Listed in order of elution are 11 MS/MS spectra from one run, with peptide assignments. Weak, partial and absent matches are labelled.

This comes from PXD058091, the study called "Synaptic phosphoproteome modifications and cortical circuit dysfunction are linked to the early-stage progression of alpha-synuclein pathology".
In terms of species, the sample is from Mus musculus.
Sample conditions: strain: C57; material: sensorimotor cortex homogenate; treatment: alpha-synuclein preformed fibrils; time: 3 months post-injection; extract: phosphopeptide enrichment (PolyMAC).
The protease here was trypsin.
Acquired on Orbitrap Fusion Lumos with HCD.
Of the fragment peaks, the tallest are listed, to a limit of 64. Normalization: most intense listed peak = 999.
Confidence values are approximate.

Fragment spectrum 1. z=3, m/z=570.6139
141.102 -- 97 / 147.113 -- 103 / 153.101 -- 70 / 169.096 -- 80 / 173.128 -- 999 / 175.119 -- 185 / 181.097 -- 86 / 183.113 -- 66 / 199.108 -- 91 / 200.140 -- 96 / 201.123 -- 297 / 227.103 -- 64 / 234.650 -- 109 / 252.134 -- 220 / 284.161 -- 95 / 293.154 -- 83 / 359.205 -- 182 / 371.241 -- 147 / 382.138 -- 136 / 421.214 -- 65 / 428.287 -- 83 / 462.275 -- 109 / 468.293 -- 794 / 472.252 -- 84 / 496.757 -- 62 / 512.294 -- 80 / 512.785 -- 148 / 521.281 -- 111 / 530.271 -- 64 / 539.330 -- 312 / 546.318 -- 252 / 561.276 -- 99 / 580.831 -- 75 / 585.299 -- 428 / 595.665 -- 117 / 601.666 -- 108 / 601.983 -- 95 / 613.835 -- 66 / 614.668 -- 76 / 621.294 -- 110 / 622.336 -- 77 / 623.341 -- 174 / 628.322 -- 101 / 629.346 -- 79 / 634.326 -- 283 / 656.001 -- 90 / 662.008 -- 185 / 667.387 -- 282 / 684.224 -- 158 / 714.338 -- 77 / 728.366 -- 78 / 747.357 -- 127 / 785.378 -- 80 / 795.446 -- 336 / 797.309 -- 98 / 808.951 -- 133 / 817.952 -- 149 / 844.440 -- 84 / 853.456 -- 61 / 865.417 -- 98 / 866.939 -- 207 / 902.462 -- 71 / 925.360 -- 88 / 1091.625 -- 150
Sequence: QTGAVQEQPEPWSPR
P(correct): 55%
Close rivals: SKEEQELHDIHSTR as its M+1 isotope, 15%
Matched peaks (first sequence):
y1 175.119
y3 359.205
b6 585.299
b7 714.338

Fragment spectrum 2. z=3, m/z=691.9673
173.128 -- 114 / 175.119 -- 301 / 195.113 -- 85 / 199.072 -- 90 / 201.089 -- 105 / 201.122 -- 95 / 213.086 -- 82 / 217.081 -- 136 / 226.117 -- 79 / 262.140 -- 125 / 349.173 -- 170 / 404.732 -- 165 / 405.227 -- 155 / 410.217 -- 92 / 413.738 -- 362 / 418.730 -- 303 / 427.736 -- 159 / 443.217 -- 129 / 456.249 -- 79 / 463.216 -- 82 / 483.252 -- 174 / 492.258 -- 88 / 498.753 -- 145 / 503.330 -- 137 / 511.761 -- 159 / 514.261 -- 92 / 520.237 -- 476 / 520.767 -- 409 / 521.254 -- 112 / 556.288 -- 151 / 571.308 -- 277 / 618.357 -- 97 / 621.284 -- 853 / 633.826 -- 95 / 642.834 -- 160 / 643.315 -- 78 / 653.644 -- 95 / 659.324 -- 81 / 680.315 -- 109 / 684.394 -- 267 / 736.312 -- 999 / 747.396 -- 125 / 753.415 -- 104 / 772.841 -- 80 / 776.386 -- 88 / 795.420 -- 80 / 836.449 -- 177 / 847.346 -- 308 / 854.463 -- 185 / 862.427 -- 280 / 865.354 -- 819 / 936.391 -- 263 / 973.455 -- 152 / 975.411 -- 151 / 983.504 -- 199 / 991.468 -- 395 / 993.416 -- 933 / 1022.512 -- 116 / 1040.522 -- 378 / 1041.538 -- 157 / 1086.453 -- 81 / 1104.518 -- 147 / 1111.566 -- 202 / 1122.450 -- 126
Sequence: KLEEALS[Phospho]TEGAEDTGNSDK
P(correct): 90%
Close rivals: KLEEALST[Phospho]EGAEDTGNSDK, 5%
Monoisotopic mass: 2072.8787 Da | Error: +0.7 ppm | Bond coverage: 12 of 18 | From protein: Protein phosphatase 1G (Ppm1g, Q61074) | Protein positions: 518-536
Matched peaks (first sequence):
int. DT-18 199.072
int. EA 201.089
int. DT 217.081
y2 262.140
y3 349.173
b8-98^2+ 427.736
int. LEEA 443.217
y4 463.216
b9-98^2+ 492.258
y5 520.237
b10-98^2+ 520.767
b11-98^2+ 556.288
b5 571.308
y6 621.284
b6 684.394
y7 736.312
b7-98 753.415
y8-18 847.346
b8-98 854.463
y8 865.354
y9 936.391
y10-18 975.411
b9-98 983.504
y10 993.416
b10-98 1040.522
b11-98 1111.566
y11 1122.450

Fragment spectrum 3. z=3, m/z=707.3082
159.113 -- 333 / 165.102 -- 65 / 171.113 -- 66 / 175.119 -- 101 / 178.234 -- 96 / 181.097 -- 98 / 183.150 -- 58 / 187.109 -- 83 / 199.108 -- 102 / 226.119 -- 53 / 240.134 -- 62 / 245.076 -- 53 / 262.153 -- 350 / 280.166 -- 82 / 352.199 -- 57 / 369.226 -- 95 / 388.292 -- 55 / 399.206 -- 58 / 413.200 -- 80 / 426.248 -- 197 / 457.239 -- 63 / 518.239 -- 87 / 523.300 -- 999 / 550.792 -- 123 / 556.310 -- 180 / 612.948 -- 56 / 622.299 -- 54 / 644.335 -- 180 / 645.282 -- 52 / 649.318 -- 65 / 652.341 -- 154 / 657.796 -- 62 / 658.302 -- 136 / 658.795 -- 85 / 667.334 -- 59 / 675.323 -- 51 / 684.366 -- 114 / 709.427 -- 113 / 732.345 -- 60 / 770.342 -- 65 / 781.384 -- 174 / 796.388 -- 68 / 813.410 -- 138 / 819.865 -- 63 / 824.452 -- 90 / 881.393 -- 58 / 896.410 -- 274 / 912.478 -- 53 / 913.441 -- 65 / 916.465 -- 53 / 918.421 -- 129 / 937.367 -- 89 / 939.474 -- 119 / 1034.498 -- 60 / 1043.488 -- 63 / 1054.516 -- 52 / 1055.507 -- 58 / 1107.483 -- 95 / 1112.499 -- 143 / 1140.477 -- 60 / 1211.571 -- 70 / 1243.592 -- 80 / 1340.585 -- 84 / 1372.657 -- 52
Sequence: SVPT[Phospho]VDSGNEDDDSSFKIK
P(correct): 45%
Close rivals: SVPTVDS[Phospho]GNEDDDSSFKIK, 40%
From protein: Eukaryotic translation initiation factor 5B (Eif5b, Q05D44) | Protein positions: 209-227
Matched peaks (first sequence):
a2 159.113
b2 187.109
y3 388.292
y6 709.427
y15-17^2+ 819.865
y7 824.452
y17-98^2+ 918.421
b9 937.367
y8 939.474
y9 1054.516

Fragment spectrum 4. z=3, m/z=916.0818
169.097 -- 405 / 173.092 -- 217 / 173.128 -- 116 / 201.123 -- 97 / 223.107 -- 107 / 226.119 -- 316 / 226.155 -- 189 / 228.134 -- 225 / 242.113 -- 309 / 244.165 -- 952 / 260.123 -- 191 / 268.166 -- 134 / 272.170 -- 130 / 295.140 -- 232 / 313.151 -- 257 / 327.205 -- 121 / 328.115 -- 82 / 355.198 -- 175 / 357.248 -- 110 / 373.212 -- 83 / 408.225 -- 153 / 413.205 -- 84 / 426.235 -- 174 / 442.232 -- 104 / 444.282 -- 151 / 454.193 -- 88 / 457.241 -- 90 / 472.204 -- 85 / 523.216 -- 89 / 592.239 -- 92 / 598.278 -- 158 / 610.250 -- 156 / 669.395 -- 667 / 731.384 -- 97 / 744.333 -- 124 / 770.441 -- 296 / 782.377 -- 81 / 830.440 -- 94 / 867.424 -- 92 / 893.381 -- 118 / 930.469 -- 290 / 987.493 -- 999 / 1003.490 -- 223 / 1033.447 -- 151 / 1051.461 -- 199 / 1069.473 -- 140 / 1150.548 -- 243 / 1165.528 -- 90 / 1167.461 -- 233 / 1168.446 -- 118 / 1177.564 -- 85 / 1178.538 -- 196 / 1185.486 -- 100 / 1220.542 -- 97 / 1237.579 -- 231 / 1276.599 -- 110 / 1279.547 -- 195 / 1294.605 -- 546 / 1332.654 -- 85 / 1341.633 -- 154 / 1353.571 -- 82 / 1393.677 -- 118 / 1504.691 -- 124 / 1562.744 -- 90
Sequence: TASISSS[Phospho]PSEGTPAVGSYGC[Carbamidomethyl]TPQSLPK
P(correct): 60%
Close rivals: TASISSSPSEGT[Phospho]PAVGSYGC[Carbamidomethyl]TPQSLPK, 15%; TASISSSPS[Phospho]EGTPAVGSYGC[Carbamidomethyl]TPQSLPK, 10%; TASISS[Phospho]SPSEGTPAVGSYGC[Carbamidomethyl]TPQSLPK, 10%
From protein: La-related protein 1 (Larp1, Q6ZQ58) | Protein positions: 822-848
Matched peaks (first sequence):
int. PA 169.097
b2 173.092
int. SI-28 173.128
int. SI 201.123
int. PQ 226.119
y2-18 226.155
int. AVG 228.134
b3-18 242.113
y2 244.165
b3 260.123
int. PAV 268.166
int. PQS-18 295.140
int. PQS 313.151
b4-18 355.198
y3 357.248
b4 373.212
int. PQSL 426.235
b5-18 442.232
y4 444.282
int. PSEGT 472.204
y6 669.395
y7 770.441
y8 930.469
y9 987.493
y10 1150.548
b12-18 1167.461
y11 1237.579
y12-18 1276.599
y12 1294.605
b14 1353.571
y13 1393.677

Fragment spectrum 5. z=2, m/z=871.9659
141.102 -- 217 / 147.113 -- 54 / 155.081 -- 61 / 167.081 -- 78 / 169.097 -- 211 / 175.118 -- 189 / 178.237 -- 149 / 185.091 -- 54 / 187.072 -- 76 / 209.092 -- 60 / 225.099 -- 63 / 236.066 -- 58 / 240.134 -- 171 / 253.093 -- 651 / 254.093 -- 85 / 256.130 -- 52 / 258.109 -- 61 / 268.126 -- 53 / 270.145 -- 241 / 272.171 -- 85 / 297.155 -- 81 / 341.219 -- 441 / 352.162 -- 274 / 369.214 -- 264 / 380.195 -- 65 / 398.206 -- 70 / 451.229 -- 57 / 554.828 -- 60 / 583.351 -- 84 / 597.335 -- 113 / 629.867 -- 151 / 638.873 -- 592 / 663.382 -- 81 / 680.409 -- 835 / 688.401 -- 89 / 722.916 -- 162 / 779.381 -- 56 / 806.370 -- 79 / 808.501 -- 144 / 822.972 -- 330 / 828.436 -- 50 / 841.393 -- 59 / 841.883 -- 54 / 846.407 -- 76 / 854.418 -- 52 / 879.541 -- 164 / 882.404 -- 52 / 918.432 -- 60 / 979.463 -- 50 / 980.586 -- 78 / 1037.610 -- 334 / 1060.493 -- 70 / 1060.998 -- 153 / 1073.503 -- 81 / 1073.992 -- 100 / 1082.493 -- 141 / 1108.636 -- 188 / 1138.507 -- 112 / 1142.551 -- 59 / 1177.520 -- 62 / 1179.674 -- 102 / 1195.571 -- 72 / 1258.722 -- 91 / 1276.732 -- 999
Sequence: SLS[Phospho]VPAAGTAKPPTLPR
P(correct): 95%
Close rivals: S[Phospho]LSVPAAGTAKPPTLPR, 5%
Monoisotopic mass: 1741.9128 Da | Error: +2.6 ppm | Bond coverage: 13 of 16
Matched peaks (first sequence):
int. PA-28 141.102
int. PA 169.097
y1 175.118
int. PAA 240.134
b3-98 270.145
y2 272.171
int. PAAG 297.155
b4-98 369.214
y11^2+ 554.828
y5 583.351
y13-18^2+ 629.867
y13^2+ 638.873
y6-17 663.382
y6 680.409
y14^2+ 688.401
y15-98^2+ 722.916
y7 808.501
precursor-98^2+ 822.972
y16^2+ 828.436
y8 879.541
y9 980.586
y10 1037.610
y11 1108.636
b12-18 1142.551
y12 1179.674
y13-18 1258.722
y13 1276.732

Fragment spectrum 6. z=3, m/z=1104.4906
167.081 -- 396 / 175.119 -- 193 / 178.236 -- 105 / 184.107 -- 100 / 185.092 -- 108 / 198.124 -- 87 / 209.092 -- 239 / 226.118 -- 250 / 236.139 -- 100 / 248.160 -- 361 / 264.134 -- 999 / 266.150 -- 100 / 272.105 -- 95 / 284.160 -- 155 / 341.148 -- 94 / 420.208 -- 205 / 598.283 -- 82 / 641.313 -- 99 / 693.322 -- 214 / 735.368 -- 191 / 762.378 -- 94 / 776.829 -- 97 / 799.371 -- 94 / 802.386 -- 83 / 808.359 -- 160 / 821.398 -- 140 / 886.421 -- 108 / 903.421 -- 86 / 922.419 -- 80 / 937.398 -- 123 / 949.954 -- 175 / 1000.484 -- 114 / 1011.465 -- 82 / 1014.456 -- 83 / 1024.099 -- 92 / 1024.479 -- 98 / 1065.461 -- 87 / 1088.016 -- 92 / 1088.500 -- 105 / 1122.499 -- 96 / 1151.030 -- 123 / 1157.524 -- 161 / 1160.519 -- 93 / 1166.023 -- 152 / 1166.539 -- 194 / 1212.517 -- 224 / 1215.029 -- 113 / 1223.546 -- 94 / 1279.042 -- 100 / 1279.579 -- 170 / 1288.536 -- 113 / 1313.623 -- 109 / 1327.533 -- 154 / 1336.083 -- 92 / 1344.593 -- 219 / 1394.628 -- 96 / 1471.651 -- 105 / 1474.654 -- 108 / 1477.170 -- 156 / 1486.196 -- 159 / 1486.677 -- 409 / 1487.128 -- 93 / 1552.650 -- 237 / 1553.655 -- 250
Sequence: NKPSVLEDSS[Phospho]FEGAEGDRPEVTESINPGDR
P(correct): 65%
Close rivals: NKPSVLEDS[Phospho]SFEGAEGDRPEVTESINPGDR, 20%
From protein: Lysosomal-trafficking regulator (Lyst, P97412) | Protein positions: 1495-1524
Matched peaks (first sequence):
y1 175.119
b2-17 226.118
int. PSV-18 266.150
int. PSV 284.160
int. PSVLED 641.313
y13^2+ 735.368
y15^2+ 821.398
y18^2+ 949.954
y19^2+ 1014.456
y20^2+ 1088.016
y21-98^2+ 1122.499
y22-98^2+ 1166.023
y22^2+ 1215.029
y23-98^2+ 1223.546
y12 1313.623
y25-98^2+ 1344.593
b27-17^2+ 1474.654
y28-98^2+ 1486.196

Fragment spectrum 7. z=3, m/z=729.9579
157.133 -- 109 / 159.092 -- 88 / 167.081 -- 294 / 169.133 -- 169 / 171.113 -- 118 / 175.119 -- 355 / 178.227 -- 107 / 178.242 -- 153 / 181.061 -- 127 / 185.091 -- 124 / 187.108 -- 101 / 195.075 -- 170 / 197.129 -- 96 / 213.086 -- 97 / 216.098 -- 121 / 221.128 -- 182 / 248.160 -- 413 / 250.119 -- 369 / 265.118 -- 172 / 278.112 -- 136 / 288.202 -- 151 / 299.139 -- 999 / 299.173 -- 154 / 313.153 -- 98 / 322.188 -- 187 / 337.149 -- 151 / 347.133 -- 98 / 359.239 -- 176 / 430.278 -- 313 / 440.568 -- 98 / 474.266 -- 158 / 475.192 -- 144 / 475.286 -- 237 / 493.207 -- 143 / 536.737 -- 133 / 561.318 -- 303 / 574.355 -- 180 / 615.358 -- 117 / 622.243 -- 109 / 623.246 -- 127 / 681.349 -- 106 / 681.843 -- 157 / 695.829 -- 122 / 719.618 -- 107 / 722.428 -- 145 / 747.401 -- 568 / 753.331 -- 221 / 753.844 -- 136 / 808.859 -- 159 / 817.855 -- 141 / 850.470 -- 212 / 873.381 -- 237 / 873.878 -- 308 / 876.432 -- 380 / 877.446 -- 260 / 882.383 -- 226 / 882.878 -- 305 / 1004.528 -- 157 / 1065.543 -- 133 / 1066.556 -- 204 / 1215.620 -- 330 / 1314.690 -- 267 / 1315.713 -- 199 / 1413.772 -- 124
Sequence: YYEEDS[Phospho]DSDKEWMAALR
P(correct): 60%
Close rivals: YYEEDSDS[Phospho]DKEWMAALR, 35%
From protein: E3 ubiquitin-protein ligase Praja-1 (Pja1, O55176) | Protein positions: 312-328
Matched peaks (first sequence):
imm W 159.092
y1 175.119
y2 288.202
a2 299.139
y3 359.239
y4 430.278
y5 561.318
y12-98^2+ 695.829
y6 747.401
y13-98^2+ 753.331
y14-98^2+ 817.855
y7 876.432
y15-98^2+ 882.383
y15-98^2+ 13C 882.878
y8 1004.528

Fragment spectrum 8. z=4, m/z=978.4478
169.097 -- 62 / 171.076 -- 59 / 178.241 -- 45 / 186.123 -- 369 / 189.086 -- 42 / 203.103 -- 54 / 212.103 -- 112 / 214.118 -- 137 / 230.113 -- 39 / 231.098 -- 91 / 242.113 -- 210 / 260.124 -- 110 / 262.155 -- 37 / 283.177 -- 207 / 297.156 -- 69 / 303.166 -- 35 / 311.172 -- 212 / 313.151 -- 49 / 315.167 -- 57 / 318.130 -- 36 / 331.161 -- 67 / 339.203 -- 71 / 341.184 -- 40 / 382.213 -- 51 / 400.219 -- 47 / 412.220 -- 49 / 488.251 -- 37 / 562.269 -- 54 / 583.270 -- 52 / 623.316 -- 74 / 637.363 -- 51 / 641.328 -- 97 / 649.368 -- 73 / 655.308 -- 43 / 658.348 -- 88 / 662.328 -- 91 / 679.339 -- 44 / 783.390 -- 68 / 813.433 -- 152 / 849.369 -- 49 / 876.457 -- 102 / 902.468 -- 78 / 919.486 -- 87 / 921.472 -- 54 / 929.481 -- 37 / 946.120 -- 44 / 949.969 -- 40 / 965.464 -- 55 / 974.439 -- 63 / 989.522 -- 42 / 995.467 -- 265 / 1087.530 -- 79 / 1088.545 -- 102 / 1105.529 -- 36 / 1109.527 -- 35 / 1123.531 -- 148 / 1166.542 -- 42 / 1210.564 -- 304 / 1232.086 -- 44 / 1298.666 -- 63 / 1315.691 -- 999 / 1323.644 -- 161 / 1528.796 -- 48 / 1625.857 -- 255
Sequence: NVTESSSFSGGDNPHVLY[Phospho]SPEFRISGAPDKYESEK
P(correct): 20%
Close rivals: NVTESSSFSGGDNPHVLYS[Phospho]PEFRISGAPDKYESEK, 20%
Matched peaks (first sequence):
a2 186.123
b2 214.118
b3-18 297.156
int. SGAP 313.151
b3 315.167
int. TES 318.130
int. PDK 341.184
int. APDK 412.220
y10^2+ 562.269
y12^2+ 662.328
y6 783.390
y8 995.467
y10-18 1105.529
y10 1123.531
y11 1210.564
y12 1323.644
Looks chimeric with: TSAAPGGVPLQPQDLEFTK [z=2] - b2 189.086, b3 260.124, b4 331.161, b8 641.328, y11 1315.691, y14 1528.796, y15 1625.857

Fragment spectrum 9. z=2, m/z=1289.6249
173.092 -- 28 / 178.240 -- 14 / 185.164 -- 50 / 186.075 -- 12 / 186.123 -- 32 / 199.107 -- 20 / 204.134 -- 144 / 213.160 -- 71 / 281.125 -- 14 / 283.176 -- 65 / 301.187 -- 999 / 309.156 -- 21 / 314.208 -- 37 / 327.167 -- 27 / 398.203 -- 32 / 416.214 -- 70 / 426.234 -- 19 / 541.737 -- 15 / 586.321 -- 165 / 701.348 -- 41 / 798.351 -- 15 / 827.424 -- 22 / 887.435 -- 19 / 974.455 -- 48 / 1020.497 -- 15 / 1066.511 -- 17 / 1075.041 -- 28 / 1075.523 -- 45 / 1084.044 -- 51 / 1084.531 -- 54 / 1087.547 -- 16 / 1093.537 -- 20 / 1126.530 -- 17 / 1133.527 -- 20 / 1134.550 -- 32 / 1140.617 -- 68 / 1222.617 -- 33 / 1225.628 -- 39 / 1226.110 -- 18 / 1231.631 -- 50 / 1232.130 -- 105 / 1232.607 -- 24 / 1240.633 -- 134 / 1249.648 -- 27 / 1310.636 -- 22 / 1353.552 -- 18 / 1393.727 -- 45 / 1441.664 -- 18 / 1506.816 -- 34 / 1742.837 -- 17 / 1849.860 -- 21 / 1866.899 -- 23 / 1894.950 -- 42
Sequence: VLTPTQVMNRPS[Phospho]SISWDGLDPGK
P(correct): 50%
Close rivals: VLTPTQVMNRPSS[Phospho]ISWDGLDPGK, 50%
From protein: Phosphatidylethanolamine-binding protein 1 (Pebp1, P70296) | Protein positions: 40-62
Matched peaks (first sequence):
a2 185.164
y2-18 186.123
int. TP 199.107
y2 204.134
b2 213.160
y3-18 283.176
y3 301.187
int. PTQ-18 309.156
b3 314.208
int. PTQ 327.167
y4-18 398.203
y4 416.214
int. PTQV 426.234
y6 586.321
y7 701.348
y8 887.435
y9 974.455
y20-98^2+ 1084.044
y10 1087.547
y21-98^2+ 1134.550
b10 1140.617
precursor-98^2+ 1240.633
b13-98 1393.727
b14-98 1506.816
b17-98 1894.950

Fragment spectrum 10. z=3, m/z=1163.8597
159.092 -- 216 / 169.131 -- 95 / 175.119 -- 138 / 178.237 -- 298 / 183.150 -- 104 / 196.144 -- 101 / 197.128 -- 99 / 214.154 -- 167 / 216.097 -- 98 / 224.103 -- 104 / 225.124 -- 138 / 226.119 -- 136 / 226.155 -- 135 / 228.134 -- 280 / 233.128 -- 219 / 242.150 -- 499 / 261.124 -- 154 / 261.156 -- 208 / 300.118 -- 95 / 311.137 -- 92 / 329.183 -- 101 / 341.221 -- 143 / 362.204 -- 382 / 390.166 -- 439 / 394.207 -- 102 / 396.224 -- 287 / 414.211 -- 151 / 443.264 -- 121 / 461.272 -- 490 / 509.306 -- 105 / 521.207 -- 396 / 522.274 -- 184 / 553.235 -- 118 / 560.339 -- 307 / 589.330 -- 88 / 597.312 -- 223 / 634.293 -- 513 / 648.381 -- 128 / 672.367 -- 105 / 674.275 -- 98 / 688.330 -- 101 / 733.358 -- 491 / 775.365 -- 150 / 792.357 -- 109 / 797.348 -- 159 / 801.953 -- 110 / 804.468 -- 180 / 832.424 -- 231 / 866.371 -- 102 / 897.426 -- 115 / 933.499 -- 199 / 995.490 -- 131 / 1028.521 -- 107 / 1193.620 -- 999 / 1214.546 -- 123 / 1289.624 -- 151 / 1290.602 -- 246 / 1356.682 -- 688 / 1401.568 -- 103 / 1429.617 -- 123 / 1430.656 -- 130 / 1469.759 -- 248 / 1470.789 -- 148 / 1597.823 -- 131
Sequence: LQSTEFS[Phospho]PSGSEAGS[Phospho]PGLQIYPYEMLVVTNK
P(correct): 45%
Close rivals: LQST[Phospho]EFSPSGSEAGS[Phospho]PGLQIYPYEMLVVTNK, 10%; LQSTEFSPS[Phospho]GSEAGS[Phospho]PGLQIYPYEMLVVTNK, 5%; LQSTEFS[Phospho]PS[Phospho]GSEAGSPGLQIYPYEMLVVTNK, 5%
Matched peaks (first sequence):
a2 214.154
int. QS 216.097
b2-17 225.124
int. YP-28 233.128
b2 242.150
int. YP 261.124
y2 261.156
b3 329.183
y3 362.204
int. PYE 390.166
int. PGLQ 396.224
y4-18 443.264
y4 461.272
int. PGLQI 509.306
int. PYEM 521.207
y5 560.339
y10^2+ 597.312
int. PYEML 634.293
int. PGLQIY 672.367
b6-18 688.330
int. PYEMLV 733.358
b7-98 775.365
y7 804.468
y8 933.499
y10 1193.620
y11 1356.682
b13 1401.568
y12 1469.759
y13 1597.823

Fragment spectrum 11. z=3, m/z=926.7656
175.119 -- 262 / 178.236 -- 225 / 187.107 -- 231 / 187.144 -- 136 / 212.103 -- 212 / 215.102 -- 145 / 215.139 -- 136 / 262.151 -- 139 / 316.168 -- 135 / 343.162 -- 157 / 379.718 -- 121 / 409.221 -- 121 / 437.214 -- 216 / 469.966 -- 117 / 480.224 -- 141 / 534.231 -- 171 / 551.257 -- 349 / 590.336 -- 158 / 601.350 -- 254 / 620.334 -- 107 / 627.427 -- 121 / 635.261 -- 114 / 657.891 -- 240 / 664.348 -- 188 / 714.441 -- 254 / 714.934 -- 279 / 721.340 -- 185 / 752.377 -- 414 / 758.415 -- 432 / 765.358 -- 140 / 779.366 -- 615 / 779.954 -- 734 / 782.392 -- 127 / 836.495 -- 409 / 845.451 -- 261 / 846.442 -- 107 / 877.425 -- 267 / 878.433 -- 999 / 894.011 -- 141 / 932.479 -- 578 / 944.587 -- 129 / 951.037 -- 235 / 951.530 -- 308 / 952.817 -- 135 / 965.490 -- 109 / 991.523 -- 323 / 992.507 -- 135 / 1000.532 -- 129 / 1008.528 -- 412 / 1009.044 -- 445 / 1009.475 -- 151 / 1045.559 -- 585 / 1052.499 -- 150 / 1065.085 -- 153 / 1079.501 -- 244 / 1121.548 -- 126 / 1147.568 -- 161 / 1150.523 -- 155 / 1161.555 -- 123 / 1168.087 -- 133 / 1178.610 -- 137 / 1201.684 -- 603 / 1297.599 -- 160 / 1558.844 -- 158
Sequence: DVVDYSEENFAIVFAAMGVNMETAR
P(correct): 90%
Monoisotopic mass: 2777.2677 Da | Error: +2.6 ppm | Bond coverage: 7 of 24 | From protein: V-type proton ATPase subunit B, brain isoform (Atp6v1b2, P62814) | Protein positions: 218-242
Matched peaks:
y1 175.119
a2 187.107
b2 215.102
y6 721.340
y15-17^2+ 782.392
y8 877.425
y10 1079.501
y11 1150.523
y12 1297.599